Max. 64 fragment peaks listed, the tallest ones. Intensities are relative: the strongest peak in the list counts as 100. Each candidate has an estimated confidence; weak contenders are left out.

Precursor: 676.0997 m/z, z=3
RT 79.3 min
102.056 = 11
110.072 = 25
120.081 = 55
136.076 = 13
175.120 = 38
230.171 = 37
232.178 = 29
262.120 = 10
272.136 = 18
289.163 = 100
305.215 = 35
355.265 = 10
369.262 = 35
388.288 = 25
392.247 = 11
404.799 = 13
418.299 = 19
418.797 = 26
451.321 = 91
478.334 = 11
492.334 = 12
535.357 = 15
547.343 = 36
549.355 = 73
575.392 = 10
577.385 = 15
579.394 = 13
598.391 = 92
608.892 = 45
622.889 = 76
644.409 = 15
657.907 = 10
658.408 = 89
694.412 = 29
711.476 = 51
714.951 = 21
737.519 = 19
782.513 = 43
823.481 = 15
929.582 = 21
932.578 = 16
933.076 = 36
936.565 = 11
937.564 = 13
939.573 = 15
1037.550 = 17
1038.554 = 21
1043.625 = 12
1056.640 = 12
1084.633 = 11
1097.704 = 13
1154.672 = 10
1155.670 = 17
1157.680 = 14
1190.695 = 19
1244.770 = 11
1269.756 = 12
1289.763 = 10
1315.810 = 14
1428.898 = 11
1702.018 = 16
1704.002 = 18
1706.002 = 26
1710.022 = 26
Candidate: (tmtpro)-K(tmtpro)VFNFALFK(tmtpro) [near certain]
Modifications: a TMTpro tag on the N-terminus, a TMTpro tag on K1 and a TMTpro tag on K9; Molecular formula: C81[13C]21H159N15[15N]6O20; Calculated monoisotopic mass: 2025.2597 Da; Bond coverage: 8 of 8; Source protein: Monocarboxylate transporter 10 (Slc16a10, Q3U9N9); Observed mass: 2025.277 Da; Residues the ladder does not order: none
Matched peaks:
120.08,imm. F
262.12,int FN
305.22,whole tag
369.26,b(1) 2+
418.80,b(2) 2+
451.32,y(1)
492.33,b(3) 2+
549.36,b(4) 2+
598.39,y(2)
622.89,b(5) 2+
658.41,b(6) 2+
711.48,y(3)
714.95,b(7) 2+
737.52,b(1)
782.51,y(4)
929.58,y(5)
1043.63,y(6)
1097.70,b(4)
1190.70,y(7)
1244.77,b(5)
1289.76,y(8)
1315.81,b(6)
1428.90,b(7)

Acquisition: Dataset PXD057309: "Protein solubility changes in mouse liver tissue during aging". Organism of origin: Mus musculus. Experimental condition: run type: fraction series; material: liver; fraction: 40. The peptides come from proteins digested with trypsin. Spectra were recorded on Orbitrap Exploris 480 using HCD fragmentation.